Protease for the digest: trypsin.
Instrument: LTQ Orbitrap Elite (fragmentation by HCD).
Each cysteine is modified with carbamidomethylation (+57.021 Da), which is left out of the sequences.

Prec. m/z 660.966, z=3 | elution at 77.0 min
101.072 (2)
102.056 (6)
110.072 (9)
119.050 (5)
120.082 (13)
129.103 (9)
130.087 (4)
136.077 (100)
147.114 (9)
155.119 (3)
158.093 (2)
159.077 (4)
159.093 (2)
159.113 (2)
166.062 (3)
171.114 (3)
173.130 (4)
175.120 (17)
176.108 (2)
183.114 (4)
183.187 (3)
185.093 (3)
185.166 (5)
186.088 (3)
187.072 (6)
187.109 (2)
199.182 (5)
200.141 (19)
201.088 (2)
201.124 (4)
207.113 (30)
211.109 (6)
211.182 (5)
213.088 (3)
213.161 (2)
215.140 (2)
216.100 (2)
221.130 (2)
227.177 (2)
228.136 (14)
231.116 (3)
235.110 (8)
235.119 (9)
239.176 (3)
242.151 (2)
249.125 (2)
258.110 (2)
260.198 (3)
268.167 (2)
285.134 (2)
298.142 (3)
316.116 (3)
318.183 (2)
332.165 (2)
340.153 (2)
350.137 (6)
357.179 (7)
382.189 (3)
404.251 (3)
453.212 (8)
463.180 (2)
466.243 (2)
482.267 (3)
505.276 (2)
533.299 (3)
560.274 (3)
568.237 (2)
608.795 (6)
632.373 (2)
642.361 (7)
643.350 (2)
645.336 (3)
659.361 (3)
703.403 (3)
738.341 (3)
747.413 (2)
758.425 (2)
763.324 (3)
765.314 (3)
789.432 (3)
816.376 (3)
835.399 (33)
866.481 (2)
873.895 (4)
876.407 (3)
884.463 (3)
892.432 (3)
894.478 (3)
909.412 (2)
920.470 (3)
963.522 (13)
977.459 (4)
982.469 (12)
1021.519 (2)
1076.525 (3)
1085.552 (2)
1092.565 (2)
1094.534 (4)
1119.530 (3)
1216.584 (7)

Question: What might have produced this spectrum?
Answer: YADAETNPHFPGIDYDR
Chance of being right: 0.99

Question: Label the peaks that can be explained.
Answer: Imm-E = 102.056; Imm-H = 110.072; Imm-F = 120.082; Imm-Y = 136.077; y1-NH3+ = 158.093; AD-CO internal = 159.077; GI internal = 171.114; y1+ = 175.120; AD internal = 187.072; AE internal = 201.088; a2+ = 207.113; TN internal = 216.100; b2+ = 235.110; PH internal = 235.119; ADA internal = 258.110; PGI internal = 268.167; HF internal = 285.134; DAE internal = 316.116; b3+ = 350.137; PHF internal = 382.189; y3+ = 453.212; y9++ = 560.274; y4+ = 568.237; y10++ = 608.795; y6+ = 738.341; b7+ = 765.314; y14++ = 816.376; y7+ = 835.399; y15++ = 873.895; y16++ = 909.412; y8+ = 982.469; y9+ = 1119.530; y10+ = 1216.584

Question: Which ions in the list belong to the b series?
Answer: b2, b3 and b7.

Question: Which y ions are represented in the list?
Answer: y1, y3, y4, y6, y7, y8, y9, y10, y14, y15 and y16.